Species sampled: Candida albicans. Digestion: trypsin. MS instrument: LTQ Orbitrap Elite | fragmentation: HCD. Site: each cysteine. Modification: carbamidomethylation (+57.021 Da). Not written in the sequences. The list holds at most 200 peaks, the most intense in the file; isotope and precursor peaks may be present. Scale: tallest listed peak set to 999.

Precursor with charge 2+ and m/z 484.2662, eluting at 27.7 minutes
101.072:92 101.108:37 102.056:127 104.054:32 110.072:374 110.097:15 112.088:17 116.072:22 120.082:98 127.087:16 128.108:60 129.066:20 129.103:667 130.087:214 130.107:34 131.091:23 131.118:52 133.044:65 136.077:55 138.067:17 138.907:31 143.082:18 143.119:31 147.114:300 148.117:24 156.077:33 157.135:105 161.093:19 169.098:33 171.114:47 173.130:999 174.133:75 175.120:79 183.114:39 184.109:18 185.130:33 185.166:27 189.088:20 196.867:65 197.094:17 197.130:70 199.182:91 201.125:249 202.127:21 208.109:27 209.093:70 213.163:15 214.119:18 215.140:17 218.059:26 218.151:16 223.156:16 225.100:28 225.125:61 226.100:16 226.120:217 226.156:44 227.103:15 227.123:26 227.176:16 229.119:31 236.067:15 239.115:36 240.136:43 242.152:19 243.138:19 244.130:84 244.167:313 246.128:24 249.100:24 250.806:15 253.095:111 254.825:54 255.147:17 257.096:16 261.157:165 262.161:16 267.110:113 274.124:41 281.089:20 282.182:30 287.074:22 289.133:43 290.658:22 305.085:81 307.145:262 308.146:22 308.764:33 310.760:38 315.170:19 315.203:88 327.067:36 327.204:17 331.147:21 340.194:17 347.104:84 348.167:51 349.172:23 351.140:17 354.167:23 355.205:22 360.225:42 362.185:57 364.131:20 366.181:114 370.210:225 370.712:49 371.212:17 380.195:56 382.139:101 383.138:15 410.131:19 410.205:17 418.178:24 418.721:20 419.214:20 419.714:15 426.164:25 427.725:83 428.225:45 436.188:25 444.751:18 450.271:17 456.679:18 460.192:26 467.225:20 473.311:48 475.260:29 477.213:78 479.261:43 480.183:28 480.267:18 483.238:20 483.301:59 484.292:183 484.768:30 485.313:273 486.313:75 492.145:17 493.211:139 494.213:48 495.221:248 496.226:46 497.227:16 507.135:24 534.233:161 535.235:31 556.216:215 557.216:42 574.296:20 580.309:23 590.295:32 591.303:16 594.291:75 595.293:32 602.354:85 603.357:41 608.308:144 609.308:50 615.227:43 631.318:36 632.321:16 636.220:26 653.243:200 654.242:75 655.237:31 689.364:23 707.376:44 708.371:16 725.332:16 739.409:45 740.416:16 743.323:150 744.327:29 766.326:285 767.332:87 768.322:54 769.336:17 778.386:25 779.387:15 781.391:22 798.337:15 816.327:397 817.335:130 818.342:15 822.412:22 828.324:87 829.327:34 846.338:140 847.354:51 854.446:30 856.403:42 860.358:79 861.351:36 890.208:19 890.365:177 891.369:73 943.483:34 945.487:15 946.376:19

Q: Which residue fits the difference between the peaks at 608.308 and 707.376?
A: The gap equals 99.068 and corresponds to valine (V), which has a residue mass of 99.068.

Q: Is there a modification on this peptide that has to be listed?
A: No modification to report.

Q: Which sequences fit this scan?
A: LDHELVNK
Reliability: 0.99

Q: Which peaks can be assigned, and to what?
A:
m/z 147.114: y1
m/z 261.157: y2
m/z 360.225: y3
m/z 473.311: y4
m/z 602.354: y5
m/z 739.409: y6
m/z 370.210: y6^2+
m/z 854.446: y7
m/z 427.725: y7^2+
m/z 229.119: b2
m/z 366.181: b3
m/z 495.221: b4
m/z 608.308: b5
m/z 707.376: b6
m/z 129.103: y1-H2O
m/z 130.087: y1-NH3
m/z 244.130: y2-NH3
m/z 418.721: y7-H2O^2+
m/z 419.214: y7-NH3^2+
m/z 348.167: b3-H2O
m/z 477.213: b4-H2O
m/z 590.295: b5-H2O
m/z 689.364: b6-H2O
m/z 201.125: a2
m/z 467.225: a4
m/z 580.309: a5
m/z 475.260: parent-H2O^2+
m/z 327.204: internal-LVN
m/z 362.185: internal-HEL-H2O
m/z 380.195: internal-HEL
m/z 382.139: internal-DHE
m/z 479.261: internal-HELV
m/z 101.108: Imm-K
m/z 102.056: Imm-E
m/z 110.072: Imm-H
m/z 130.107: y1-H2O isotope
m/z 131.091: y1-NH3 isotope
m/z 148.117: y1 isotope
m/z 202.127: a2 isotope
m/z 262.161: y2 isotope
m/z 349.172: b3-H2O isotope
m/z 370.712: y6^2+ isotope
m/z 371.212: y6^2+ 2nd isotope
m/z 383.138: internal-DHE isotope
m/z 419.714: y7-NH3^2+ isotope
m/z 428.225: y7^2+ isotope
m/z 480.267: internal-HELV isotope
m/z 496.226: b4 isotope
m/z 497.227: b4 2nd isotope
m/z 591.303: b5-H2O isotope
m/z 603.357: y5 isotope
m/z 609.308: b5 isotope
m/z 740.416: y6 isotope